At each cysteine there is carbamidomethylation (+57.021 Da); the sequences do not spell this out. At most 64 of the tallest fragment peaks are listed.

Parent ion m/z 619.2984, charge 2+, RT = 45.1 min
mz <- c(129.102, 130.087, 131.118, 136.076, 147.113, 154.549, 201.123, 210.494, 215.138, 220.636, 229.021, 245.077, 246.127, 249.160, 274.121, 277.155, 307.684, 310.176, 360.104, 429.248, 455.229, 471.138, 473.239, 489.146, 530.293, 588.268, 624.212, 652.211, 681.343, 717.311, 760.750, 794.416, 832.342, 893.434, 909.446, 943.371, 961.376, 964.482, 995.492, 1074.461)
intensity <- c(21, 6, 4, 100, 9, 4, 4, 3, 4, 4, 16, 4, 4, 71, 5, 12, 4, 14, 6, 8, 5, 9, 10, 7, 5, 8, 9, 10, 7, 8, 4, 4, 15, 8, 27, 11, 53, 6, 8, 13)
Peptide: ICATFDTPNAK 90%
PTMs: only the fixed ones | Monoisotopic mass: 1236.5809 Da | Precursor error: +1.1 ppm | Protein's organism: Homo sapiens | Measured neutral mass: 1236.582 Da
Peak labels: 129.102 is y1-H2O+ | 130.087 is y1-NH3+ | 147.113 is y1+ | 201.123 is y2-NH3+ | 246.127 is a2+ | 274.121 is b2+ | 429.248 is y4+ | 530.293 is y5+ | 893.434 is y8+ | 964.482 is y9+ | 1074.461 is b10-NH3+

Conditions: This sample is of Homo sapiens origin. Digestion enzyme: trypsin. Note that the data were acquired on Orbitrap Eclipse with HCD fragmentation.